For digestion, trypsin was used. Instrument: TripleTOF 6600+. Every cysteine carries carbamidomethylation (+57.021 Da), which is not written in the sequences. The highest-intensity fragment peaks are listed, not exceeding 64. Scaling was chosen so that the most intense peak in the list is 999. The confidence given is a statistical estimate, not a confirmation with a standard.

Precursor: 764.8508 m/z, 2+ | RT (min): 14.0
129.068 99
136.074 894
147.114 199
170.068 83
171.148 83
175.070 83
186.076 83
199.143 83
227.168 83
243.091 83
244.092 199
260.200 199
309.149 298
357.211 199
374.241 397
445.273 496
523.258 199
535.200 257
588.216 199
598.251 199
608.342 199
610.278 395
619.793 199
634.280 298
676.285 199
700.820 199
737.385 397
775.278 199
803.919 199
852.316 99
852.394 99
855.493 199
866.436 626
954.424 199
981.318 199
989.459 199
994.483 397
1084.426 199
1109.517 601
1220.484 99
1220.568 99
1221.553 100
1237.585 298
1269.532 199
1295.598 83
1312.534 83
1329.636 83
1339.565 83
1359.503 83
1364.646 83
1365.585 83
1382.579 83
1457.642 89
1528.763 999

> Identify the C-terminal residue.
Lysine, symbol K.

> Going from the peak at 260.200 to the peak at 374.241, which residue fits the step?
The gap amounts to 114.041; the matching residue is asparagine (N) at residue mass 114.043.

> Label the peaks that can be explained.
147.114,y1
260.200,y2
374.241,y3
445.273,y4
608.342,y5
737.385,y6
866.436,y7
994.483,y8
1109.517,y9
1237.585,y10
700.820,y11^2+
1457.642,y12
1084.426,b9
1382.579,b12
357.211,y3-NH3
610.278,y10-H2O^2+
775.278,b7-NH3
1365.585,b12-NH3
244.092,QD internal
136.074,Y immonium

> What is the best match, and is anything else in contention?
AGYQDQEEYANLK (prob. 99%)

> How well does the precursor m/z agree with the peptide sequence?
The expected m/z is 764.8494, making the error +1.9 ppm.

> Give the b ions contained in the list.
b9 and b12.